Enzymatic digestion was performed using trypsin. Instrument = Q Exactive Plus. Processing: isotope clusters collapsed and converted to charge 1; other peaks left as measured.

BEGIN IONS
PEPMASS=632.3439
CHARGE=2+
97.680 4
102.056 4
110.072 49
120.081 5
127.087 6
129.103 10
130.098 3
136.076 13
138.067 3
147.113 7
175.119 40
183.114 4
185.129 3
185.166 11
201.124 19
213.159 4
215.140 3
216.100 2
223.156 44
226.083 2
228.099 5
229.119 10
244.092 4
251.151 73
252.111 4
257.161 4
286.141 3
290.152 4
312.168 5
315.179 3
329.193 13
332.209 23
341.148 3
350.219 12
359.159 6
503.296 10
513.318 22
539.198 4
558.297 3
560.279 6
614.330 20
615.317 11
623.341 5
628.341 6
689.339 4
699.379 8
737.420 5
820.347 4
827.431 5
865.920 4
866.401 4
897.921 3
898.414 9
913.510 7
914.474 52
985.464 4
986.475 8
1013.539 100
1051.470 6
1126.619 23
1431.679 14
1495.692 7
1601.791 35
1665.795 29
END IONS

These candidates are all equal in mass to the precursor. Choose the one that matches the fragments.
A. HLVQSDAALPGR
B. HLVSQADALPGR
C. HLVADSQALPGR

Selected: B, HLVSQADALPGR. The counts of b and y ions that match are 9 for A, 11 for B and 8 for C.

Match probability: 99%
Peak assignments:
175.119: y1
329.193: y3
513.318: y5
628.341: y6
699.379: y7
827.431: y8
914.474: y9
1013.539: y10
1126.619: y11
251.151: b2
350.219: b3
312.168: y3-NH3
332.209: b3-H2O
223.156: a2
623.341: precursor-H2O^2
185.129: internal AL
185.166: internal LV-CO
213.159: internal LV
216.100: internal SQ
110.072: imm. H